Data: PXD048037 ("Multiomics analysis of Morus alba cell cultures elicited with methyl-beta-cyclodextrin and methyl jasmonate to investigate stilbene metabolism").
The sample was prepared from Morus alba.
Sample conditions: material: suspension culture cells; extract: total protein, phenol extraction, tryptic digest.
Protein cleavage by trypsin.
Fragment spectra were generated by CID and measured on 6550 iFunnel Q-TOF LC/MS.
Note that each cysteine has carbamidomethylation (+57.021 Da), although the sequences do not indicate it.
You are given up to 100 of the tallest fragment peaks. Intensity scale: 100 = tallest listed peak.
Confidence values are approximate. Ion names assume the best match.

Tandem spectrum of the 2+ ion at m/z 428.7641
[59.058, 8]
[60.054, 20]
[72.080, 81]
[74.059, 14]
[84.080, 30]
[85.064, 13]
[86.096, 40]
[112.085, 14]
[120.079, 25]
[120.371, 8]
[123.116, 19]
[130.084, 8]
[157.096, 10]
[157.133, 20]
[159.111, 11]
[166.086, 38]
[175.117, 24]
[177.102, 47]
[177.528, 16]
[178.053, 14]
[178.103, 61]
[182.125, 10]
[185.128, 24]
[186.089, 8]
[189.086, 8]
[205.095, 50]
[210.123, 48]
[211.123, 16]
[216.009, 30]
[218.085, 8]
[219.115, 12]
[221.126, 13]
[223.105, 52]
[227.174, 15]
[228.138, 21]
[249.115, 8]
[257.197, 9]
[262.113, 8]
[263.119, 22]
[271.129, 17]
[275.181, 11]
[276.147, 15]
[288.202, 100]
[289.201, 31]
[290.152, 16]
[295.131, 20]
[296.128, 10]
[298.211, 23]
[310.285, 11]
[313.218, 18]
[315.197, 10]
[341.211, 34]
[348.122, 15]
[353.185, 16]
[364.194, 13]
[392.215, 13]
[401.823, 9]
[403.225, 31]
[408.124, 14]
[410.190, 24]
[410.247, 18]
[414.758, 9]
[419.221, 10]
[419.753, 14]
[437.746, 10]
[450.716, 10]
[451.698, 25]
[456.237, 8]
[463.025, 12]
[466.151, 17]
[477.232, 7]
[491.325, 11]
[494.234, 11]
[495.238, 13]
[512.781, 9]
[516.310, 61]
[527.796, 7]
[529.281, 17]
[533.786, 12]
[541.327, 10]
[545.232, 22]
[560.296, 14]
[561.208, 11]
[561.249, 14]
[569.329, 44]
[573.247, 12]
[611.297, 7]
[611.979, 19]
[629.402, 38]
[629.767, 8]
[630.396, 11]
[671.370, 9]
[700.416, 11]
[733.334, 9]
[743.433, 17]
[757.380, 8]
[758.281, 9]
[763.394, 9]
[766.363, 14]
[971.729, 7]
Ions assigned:
- imm. K-17, 84.08
- imm. L/I, 86.10
- imm. R-17, 112.09
- b1, 157.10
- y1, 175.12
- b2-18, 210.12
- b2, 228.14
- y2, 288.20
- ALI internal, 298.21
- a3, 313.22
- y5^2, 315.20
- b3, 341.21
- y3, 403.23
- precursor-18^2, 419.75
- y4, 516.31
- a5, 541.33
- b5, 569.33
- y5, 629.40
Putative peptide: (fo)-KALIDIR (0.75) / K(fo)ALIDIR (0.10)
The peaks do not settle the modification site.
Protein match: Heat shock 70 kDa protein, mitochondrial (L484_014800, W9SKK5)
Protein positions: 568-574